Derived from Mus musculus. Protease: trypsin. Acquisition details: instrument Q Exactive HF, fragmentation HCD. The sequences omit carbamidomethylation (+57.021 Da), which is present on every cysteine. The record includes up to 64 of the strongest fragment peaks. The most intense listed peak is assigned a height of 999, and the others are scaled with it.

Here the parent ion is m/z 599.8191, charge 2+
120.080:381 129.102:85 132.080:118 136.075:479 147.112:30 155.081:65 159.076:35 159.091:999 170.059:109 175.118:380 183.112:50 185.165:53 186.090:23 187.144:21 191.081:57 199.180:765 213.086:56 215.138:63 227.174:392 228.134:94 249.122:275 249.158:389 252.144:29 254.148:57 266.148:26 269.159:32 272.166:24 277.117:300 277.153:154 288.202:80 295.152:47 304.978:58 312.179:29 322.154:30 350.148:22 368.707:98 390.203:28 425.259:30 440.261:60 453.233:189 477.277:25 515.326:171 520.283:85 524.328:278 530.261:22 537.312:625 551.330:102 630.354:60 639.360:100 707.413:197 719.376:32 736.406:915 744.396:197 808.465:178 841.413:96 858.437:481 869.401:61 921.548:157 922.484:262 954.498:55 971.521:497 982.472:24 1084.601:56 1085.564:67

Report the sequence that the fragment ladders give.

The 2+ precursor at m/z 599.8191 corresponds to a neutral mass of 1197.624 Da.

y ions read from the C-terminal end; the starting point is water plus a proton (19.018):
y1 175.118: +156.100 = R
y2 312.179: +137.061 = H
y3 425.259: +113.080 = L/I
y4 524.328: +99.069 = V
y5 639.360: +115.032 = D
y6 736.406: +97.046 = P
y7 922.484: +186.078 = W
Last y ion to whole peptide (MH+): 276.15 = maybe L/I + Y; order not shown

Result: [276.15]WPDVLHR, incomplete where a mass is shown. L is written for L/I.

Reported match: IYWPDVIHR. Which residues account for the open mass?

IY weighs 276.147, for the gap of 276.15.
Total: 1197.629 Da calculated, 1197.624 Da from the precursor.

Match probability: 0.99
Peak labels: immonium Y = 136.08, immonium W = 159.09, y1 = 175.12, int. PD = 213.09, a2 = 249.16, b2 = 277.15, y2-NH3 = 295.15, y2 = 312.18, int. YW-CO = 322.15, int. YW = 350.15, y6^2 = 368.71, y3 = 425.26, y7-NH3^2 = 453.23, y4 = 524.33, y5 = 639.36, y6-NH3 = 719.38, y6 = 736.41, y7 = 922.48